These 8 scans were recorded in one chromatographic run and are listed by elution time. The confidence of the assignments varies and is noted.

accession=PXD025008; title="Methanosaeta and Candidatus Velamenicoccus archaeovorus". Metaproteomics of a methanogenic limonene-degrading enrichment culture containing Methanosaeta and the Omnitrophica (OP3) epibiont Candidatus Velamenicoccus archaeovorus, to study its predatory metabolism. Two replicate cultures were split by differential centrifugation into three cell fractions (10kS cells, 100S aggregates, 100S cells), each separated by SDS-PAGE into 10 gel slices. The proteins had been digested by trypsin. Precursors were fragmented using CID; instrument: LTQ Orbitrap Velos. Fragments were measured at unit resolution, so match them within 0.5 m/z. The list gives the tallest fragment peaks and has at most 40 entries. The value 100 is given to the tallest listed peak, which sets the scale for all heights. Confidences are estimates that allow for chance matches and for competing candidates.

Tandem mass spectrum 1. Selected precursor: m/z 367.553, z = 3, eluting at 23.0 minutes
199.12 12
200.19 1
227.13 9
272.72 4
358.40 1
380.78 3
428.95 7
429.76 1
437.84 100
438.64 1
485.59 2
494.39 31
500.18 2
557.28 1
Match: ILNTDLAGKR
Confidence: highly likely
Matched intensity: 95%
Peak assignments:
- y8^2, 437.84
- y9^2, 494.39
- a2, 199.12
- b2, 227.13
- y8-H2O^2, 428.95
- y5^2, 272.72
- y7^2, 380.78
- b5, 557.28

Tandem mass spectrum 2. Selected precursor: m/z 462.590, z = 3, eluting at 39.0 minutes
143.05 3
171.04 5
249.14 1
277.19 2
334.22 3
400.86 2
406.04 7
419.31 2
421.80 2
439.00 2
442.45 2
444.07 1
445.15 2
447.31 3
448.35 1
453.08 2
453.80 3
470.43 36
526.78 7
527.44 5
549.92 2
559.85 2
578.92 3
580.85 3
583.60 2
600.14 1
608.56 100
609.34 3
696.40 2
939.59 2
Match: AVYIPPGVFHGTK
Confidence: highly likely
Matched intensity: 81%
Peak assignments:
- y11^2, 608.56
- y9^2, 470.43
- y10^2, 526.78
- y11^3, 406.04
- b2, 171.04
- b4, 447.31
- a2, 143.05
- b3, 334.22
- y8^2, 421.80
- y9, 939.59
- b4 isotope, 448.35

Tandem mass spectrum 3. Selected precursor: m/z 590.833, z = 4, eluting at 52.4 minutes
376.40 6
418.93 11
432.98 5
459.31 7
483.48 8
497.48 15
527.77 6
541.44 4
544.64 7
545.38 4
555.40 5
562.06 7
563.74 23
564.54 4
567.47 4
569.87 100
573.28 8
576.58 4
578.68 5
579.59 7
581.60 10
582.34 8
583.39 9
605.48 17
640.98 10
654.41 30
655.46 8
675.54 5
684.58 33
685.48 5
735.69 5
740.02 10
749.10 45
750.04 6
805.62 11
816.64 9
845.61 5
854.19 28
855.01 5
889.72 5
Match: LKEIVAPLESASETGLVIHPEK
Confidence: highly likely
Matched intensity: 67%
Peak assignments:
- y16^3, 569.87
- y14^2, 749.10
- y13^2 or b13^2, 684.58
- b6, 654.41
- y16^2, 854.19
- y11^2, 605.48
- b9^2 or y9^2, 497.48
- y15^2, 805.62
- y12^2, 640.98
- y14-H2O^2, 740.02
- b5, 583.39
- b6 isotope, 655.46
- b7^2, 376.40
- b8^2, 432.98
- y17^2, 889.72
- b11^2, 576.58

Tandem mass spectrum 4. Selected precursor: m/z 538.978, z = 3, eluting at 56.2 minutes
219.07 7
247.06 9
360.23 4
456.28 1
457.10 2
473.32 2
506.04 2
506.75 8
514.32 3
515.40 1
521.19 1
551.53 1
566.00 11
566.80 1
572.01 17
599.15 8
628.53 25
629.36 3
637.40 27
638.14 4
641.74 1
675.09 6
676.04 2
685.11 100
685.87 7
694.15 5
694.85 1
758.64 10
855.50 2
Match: VFLIGNLTKDPELR
Confidence: highly likely
Matched intensity: 66%
Peak assignments:
- y12^2, 685.11
- y11^2, 628.53
- y10^2, 572.01
- y13^2, 758.64
- b2, 247.06
- a2, 219.07
- b3, 360.23
- y4, 514.32
- y12^3, 457.10
- b4, 473.32
- y4 isotope, 515.40

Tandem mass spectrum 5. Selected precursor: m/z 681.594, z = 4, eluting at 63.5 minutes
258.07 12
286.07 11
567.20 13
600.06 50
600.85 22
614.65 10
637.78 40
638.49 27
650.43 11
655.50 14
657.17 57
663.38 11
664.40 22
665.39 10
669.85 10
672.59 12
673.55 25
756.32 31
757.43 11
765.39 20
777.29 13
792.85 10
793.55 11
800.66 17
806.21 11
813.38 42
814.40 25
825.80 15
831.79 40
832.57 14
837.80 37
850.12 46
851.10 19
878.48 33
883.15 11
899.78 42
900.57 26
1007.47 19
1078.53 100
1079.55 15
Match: NVFQAKPDDVLDADAVVLGGSTYNSK
Confidence: highly likely
Matched intensity: 29%
Peak assignments:
- b16^2, 850.12
- b17^2, 899.78
- y8, 813.38
- y24^3, 837.80
- y7, 756.32
- y8 isotope, 814.40
- y10-H2O, 1007.47
- b15^2, 800.66
- y7 isotope, 757.43
- b11^2, 614.65

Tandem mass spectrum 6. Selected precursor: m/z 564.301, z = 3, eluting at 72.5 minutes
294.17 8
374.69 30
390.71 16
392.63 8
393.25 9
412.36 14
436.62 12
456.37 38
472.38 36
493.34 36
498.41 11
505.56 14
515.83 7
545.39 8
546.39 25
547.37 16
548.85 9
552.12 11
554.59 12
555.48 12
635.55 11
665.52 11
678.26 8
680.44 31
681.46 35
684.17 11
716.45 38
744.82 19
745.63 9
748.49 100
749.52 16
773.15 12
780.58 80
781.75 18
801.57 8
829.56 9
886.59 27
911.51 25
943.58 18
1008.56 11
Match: IEDPILVYPELDFK
Confidence: highly likely
Matched intensity: 52%
Peak assignments:
- y6, 748.49
- b7, 780.58
- y7^2, 456.37
- b8^2, 472.38
- b6, 681.46
- y6^2, 374.69
- y7, 911.51
- b8, 943.58
- b7 isotope, 781.75
- b7^2, 390.71
- y6 isotope, 749.52
- b13^2, 773.15
- y2, 294.17

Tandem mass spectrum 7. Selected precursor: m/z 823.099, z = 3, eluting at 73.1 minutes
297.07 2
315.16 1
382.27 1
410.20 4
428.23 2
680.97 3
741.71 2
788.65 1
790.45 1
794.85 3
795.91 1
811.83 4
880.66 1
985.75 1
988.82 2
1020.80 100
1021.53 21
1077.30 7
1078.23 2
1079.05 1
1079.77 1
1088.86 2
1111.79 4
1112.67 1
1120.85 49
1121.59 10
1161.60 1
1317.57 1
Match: VQSIPGFYGEELIEGVVIKDM(ox)K
Confidence: about even
Peak assignments:
- y18^2, 1020.80
- y20^2, 1120.85
- b19-NH3^2 or b19-H2O^2, 1021.53
- y19^2, 1077.30
- b4-H2O, 410.20
- y20-H2O^2, 1111.79
- y18^3, 680.97
- b3-H2O, 297.07
- b4, 428.23
- b3, 315.16

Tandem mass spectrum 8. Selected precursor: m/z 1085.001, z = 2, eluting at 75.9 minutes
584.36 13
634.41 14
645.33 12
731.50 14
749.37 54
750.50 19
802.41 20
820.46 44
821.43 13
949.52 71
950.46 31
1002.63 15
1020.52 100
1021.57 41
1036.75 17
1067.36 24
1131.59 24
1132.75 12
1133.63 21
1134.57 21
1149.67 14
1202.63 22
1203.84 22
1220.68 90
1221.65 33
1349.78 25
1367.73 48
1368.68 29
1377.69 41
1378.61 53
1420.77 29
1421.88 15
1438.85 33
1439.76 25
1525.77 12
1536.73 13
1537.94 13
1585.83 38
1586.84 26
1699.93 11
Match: (pyro)-QIEGYAFPEMFNQDLLDR
Confidence: about even
Peak assignments:
- y8, 1020.52
- y8 isotope, 1021.57
- y11, 1377.69
- b10-H2O, 1131.59
- y9-H2O, 1133.63
- y8-H2O, 1002.63
- b10, 1149.67
- b10-H2O isotope, 1132.75
- b6, 645.33